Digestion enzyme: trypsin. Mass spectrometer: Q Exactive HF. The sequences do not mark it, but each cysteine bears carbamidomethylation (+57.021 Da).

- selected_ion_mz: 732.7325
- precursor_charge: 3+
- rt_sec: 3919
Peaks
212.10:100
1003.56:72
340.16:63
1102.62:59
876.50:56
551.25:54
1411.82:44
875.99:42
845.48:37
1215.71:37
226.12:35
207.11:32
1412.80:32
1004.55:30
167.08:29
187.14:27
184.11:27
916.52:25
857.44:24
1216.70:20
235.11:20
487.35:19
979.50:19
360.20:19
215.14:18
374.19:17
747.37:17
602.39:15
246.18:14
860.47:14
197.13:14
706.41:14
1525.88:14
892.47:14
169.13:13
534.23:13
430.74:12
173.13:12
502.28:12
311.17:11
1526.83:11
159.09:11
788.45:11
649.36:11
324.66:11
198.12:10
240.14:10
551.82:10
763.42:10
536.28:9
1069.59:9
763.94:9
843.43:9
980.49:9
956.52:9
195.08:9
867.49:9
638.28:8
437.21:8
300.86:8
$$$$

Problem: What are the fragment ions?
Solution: y2 (246.18), y4 (487.35), y5 (602.39), y7 (845.48), y8 (916.52), y9 (1003.56), y9++ (502.28), y10 (1102.62), y10++ (551.82), y11 (1215.71), y13 (1411.82), y13++ (706.41), y14 (1525.88), y16++ (875.99), b2 (235.11), y16-NH3++ (867.49), a2 (207.11), internal-NPV (311.17), internal-NPQ (340.16), internal-PNPQ (437.21), internal-PQNPV (536.28), internal-PNPQN (551.25), internal-PQNPVI (649.36), Imm-W (159.09), y16++ isotope (876.50)

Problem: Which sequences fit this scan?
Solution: FSPNPQNPVIVSAGWDKLVK
How sure: 0.99

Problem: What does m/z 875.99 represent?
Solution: The signal at m/z 875.99 is annotated y16++: the last 16 residues (PQNPVIVSAGWDKLVK), charge 2+.

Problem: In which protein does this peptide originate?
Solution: Uncharacterized protein (ASPBRDRAFT_39823, A0A1L9USF9), residues 156 to 175.

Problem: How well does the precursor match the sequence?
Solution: +0.8 ppm, based on a calculated m/z of 732.7319.